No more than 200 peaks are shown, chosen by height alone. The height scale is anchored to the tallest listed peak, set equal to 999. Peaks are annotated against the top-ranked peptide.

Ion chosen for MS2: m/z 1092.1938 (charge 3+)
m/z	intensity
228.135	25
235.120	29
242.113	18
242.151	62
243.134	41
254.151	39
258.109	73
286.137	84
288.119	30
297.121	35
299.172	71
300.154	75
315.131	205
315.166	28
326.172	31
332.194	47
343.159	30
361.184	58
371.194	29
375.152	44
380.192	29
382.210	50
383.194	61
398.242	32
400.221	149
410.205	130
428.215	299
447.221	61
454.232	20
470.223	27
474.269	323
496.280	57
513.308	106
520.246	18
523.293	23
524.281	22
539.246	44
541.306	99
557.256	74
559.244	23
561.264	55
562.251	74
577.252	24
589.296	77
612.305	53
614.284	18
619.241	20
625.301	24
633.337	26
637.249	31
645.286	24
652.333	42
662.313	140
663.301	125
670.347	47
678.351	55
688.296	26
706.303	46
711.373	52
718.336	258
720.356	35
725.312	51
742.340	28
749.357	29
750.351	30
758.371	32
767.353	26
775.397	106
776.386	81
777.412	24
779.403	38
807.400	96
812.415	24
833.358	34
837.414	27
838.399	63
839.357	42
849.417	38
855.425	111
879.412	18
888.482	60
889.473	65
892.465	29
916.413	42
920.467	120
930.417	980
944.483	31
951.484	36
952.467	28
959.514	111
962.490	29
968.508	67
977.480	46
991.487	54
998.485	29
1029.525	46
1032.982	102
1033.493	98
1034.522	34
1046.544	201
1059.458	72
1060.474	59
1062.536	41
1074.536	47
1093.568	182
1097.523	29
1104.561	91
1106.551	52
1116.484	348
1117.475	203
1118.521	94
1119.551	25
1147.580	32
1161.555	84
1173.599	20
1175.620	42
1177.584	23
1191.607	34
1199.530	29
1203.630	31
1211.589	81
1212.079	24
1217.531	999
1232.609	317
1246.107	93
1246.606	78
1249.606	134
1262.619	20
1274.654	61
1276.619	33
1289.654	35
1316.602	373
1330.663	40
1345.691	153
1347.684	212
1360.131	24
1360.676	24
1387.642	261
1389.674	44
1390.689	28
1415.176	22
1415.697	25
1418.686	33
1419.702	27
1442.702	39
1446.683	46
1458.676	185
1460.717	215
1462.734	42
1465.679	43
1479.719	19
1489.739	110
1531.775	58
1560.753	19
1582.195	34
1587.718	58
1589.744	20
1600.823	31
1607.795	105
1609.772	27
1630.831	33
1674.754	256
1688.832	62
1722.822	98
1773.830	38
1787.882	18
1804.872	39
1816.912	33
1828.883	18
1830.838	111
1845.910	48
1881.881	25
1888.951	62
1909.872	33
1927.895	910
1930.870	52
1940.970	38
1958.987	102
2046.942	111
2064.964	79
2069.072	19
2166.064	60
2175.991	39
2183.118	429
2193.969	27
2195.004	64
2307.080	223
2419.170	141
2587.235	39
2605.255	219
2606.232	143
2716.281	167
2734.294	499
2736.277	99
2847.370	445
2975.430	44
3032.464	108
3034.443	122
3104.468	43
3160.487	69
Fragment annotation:
- y11+, 1217.53
- y8+, 930.42
- y19+, 1927.90
- y26+, 2734.29
- y27+, 2847.37
- y12+, 1316.60
- y10+, 1116.48
- y4+, 474.27
- b5+, 428.22
- y13+, 1387.64
- y6+, 718.34
- y16+, 1674.75
- y22+, 2307.08
- y25+, 2605.26
- b13+, 1347.68
- int. ENA, 315.13
- y14+, 1458.68
- y26-H2O+, 2716.28
- a5+, 400.22
- b5-H2O+, 410.21
- b9+, 855.43
- y20-H2O+, 2046.94
- y18+, 1830.84
- a6+, 513.31
- b20+, 1958.99
- y20++, 1032.98
- b6+, 541.31
- y20++ iso1, 1033.49
- y24++, 1246.11
- y20+, 2064.96
- y24++ iso1, 1246.61
- y5+, 589.30
- int. GEI, 300.15
- int. AGE, 258.11
- y9+, 1059.46
- b4+, 299.17
- b10+, 968.51
- b9-NH3+, 838.40
- b3+, 242.15
- y3+, 361.18
- y15+, 1587.72
- b7+, 670.35
- b21++, 1029.53
- y30+, 3104.47
- b7-H2O+, 652.33
- int. EI, 243.13
- b13-NH3+, 1330.66
- y25-H2O+, 2587.24
- int. PGV, 254.15
- y21-H2O+, 2175.99
- b20-H2O+, 1940.97
- y17+, 1773.83
- b10-NH3+, 951.48
- int. ENA-H2O, 297.12
- y7+, 833.36
- b18+, 1816.91
- y19-H2O+, 1909.87
- b19++, 944.48
- b16+, 1600.82
- int. SEA, 288.12
- int. LEH, 380.19
- y11-H2O+, 1199.53
- int. HP, 235.12
- int. AGEI, 371.19
- int. PGVSE, 470.22
- b9-H2O+, 837.41
- b8-NH3+, 767.35
- b6-H2O+, 523.29
- y27-H2O++, 1415.18
- y28-H2O++, 1479.72
Leading candidate: IGAGEIENALLEHPGVSEAAVTGEPDEDLGER 0.99
PTMs: none; Molecular formula: C138H220N38O54; Precursor error: -1.3 ppm; Explained intensity: 57%; Backbone bonds with an ion: 27 of 31; Taxon: Streptomyces rimosus; Measured neutral mass: 3273.560 Da; Order not shown by the fragments: I1-G2, L11-E12, G30-R32

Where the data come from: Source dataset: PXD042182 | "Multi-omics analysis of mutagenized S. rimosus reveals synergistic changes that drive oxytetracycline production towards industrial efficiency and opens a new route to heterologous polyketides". The sample was taken from Streptomyces rimosus subsp. rimosus. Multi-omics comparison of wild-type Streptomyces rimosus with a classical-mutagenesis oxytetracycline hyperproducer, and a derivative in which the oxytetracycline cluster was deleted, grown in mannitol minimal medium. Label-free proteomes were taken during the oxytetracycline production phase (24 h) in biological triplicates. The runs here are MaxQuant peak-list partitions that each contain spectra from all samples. Digestion of the proteins employed trypsin. Instrument for these spectra: Q Exactive HF. Fragment m/z values are singly charged equivalents where a charge could be assigned, and as recorded otherwise.